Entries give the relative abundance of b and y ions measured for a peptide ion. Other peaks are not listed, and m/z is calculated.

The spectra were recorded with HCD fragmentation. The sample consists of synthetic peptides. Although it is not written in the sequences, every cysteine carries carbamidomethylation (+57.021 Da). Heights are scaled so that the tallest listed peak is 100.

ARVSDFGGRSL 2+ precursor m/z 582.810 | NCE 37
132.102 8 [y(1)+]
219.134 17 [y(2)+]
228.146 17 [b(2)+]
327.214 2 [b(3)+]
367.185 1 [b(7)++]
376.190 2 [y(7)++]
414.246 4 [b(4)+]
432.257 6 [y(4)+]
473.746 30 [b(9)++]
489.278 15 [y(5)+]
517.262 9 [b(10)++]
529.273 100 [b(5)+]
547.291 3 [y(10)++]
636.346 91 [y(6)+]
676.341 10 [b(6)+]
733.363 14 [b(7)+]
751.373 14 [y(7)+]
790.384 17 [b(8)+]
838.405 43 [y(8)+]
937.474 38 [y(9)+]

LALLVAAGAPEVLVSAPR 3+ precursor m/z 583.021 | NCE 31
175.119 7 [y(1)+]
185.128 22 [b(2)+]
265.158 2 [y(5)++]
272.172 14 [y(2)+]
298.213 36 [b(3)+]
321.700 1 [y(6)++]
343.209 22 [y(3)+]
371.235 1 [y(7)++]
411.297 10 [b(4)+]
430.241 98 [y(4)+]
484.282 42 [y(9)++]
510.365 9 [b(5)+]
529.309 100 [y(5)+]
581.402 9 [b(6)+]
642.393 56 [y(6)+]
652.439 7 [b(7)+]
741.462 25 [y(7)+]
780.498 24 [b(9)+]
870.504 11 [y(8)+]
967.557 45 [y(9)+]
1006.593 8 [b(11)+]
1038.594 1 [y(10)+]
1095.616 5 [y(11)+]
1105.662 2 [b(12)+]
1166.653 3 [y(12)+]
1237.690 2 [y(13)+]

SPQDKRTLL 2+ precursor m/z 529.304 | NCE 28
132.102 3 [y(1)+]
185.092 15 [b(2)+]
245.186 3 [y(2)+]
313.151 4 [b(3)+]
356.690 2 [b(6)++]
407.214 5 [b(7)++]
428.178 21 [b(4)+]
437.261 28 [y(7)++]
463.756 64 [b(8)++]
485.788 100 [y(8)++]
502.335 12 [y(4)+]
556.273 2 [b(5)+]
630.430 34 [y(5)+]
712.374 4 [b(6)+]
745.457 34 [y(6)+]
813.421 2 [b(7)+]
873.515 27 [y(7)+]
926.505 2 [b(8)+]
970.568 1 [y(8)+]

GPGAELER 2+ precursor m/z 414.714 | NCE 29
155.081 21 [b(2)+]
175.119 10 [y(1)+]
212.103 11 [b(3)+]
283.140 5 [b(4)+]
304.162 4 [y(2)+]
386.203 45 [y(7)++]
412.183 1 [b(5)+]
417.246 15 [y(3)+]
525.267 1 [b(6)+]
546.288 28 [y(4)+]
617.325 17 [y(5)+]
674.347 100 [y(6)+]
771.400 1 [y(7)+]

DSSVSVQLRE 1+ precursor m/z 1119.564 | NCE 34
148.060 1 [y(1)+]
290.098 5 [b(3)+]
304.162 5 [y(2)+]
389.167 5 [b(4)+]
417.246 6 [y(3)+]
476.199 10 [b(5)+]
545.304 4 [y(4)+]
575.267 4 [b(6)+]
644.373 4 [y(5)+]
703.326 4 [b(7)+]
731.405 5 [y(6)+]
816.410 5 [b(8)+]
830.473 4 [y(7)+]
972.511 16 [b(9)+]
1004.537 100 [y(9)+]